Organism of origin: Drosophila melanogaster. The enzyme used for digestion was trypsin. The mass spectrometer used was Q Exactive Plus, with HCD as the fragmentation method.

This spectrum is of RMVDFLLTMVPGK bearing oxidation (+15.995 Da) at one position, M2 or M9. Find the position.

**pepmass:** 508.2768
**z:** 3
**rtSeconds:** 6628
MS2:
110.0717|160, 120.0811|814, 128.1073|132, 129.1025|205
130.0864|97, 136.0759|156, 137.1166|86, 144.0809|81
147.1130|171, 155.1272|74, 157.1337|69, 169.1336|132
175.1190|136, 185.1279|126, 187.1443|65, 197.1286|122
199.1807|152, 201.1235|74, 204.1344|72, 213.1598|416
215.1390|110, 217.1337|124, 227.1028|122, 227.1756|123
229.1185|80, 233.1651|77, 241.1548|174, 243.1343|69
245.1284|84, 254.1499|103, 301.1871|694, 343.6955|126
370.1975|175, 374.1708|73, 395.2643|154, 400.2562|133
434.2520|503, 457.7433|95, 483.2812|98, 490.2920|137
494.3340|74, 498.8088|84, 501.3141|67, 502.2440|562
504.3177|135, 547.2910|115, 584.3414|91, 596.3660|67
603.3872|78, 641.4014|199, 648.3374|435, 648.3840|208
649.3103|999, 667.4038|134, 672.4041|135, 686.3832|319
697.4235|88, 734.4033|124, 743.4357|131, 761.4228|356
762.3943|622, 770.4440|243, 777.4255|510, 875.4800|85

The site is M9, that is, RMVDFLLTM(ox)VPGK. Compatible with b4 at 502.2440, b5 at 649.3103 and b6 at 762.3943: M9. Not compatible: M2.

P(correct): 0.99
Assignments: 120.0811 F immonium; 129.1025 y1-H2O; 130.0864 y1-NH3; 147.1130 y1; 169.1336 int(VP-CO); 187.1443 int(LT-CO); 197.1286 int(VP); 199.1807 int(LL-CO); 204.1344 y2; 215.1390 int(LT); 227.1756 int(LL); 254.1499 int(VPG); 301.1871 y3; 400.2562 y4; 502.2440 b4; 547.2910 y5; 584.3414 y6-CH4SO; 648.3374 y6; 649.3103 b5; 697.4235 y7-CH4SO; 734.4033 a6; 761.4228 y7; 762.3943 b6; 875.4800 b7